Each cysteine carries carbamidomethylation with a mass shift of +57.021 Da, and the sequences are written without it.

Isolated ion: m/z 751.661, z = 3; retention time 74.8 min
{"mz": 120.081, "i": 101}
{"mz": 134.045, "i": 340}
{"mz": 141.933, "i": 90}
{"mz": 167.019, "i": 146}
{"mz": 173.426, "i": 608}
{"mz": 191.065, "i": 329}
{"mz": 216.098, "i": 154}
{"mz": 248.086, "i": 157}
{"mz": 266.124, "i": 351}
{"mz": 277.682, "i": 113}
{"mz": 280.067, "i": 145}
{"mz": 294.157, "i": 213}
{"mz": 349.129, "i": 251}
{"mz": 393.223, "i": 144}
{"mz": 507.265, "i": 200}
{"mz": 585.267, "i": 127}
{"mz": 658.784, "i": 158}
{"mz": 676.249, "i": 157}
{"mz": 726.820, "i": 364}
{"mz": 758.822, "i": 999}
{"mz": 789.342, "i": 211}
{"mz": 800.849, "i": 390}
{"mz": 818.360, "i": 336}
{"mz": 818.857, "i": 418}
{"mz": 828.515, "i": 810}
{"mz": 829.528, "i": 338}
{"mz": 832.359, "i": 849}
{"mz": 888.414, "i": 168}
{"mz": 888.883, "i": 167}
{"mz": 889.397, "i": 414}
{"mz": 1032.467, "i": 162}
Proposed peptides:
- HQCSYLVGSHM[+15.9949]AEFLQTGGD (very strong, 98%)
Modified residues: oxidation on M11 | Formula: C95H141N27O33S2 | Calculated mass: 2251.9627 Da | Bond coverage: 14 of 19 | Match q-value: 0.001 | Protein: Sestrin-2 (SESN2, P58004) | Protein's organism: Homo sapiens | Cleavage: one end was not made by the enzyme | Order not fixed by the main ion series: H1-Q2, C3-Y5, G8-S9, A12-E13
Peak identities:
120.081 imm. F
134.045 y1
191.065 y2
216.098 internal-TGG
248.086 y3
266.124 b2
349.129 y4
585.267 b10²⁺
658.784 b11²⁺
676.249 b5
758.822 b13²⁺
789.342 b6
832.359 b14²⁺
888.414 b7
888.883 b15²⁺
1032.467 b9

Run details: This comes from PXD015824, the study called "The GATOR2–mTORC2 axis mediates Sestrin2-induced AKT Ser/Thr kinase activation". The origin of the sample is Homo sapiens. The protease here was trypsin. MS instrument: Orbitrap Fusion | fragmentation: HCD.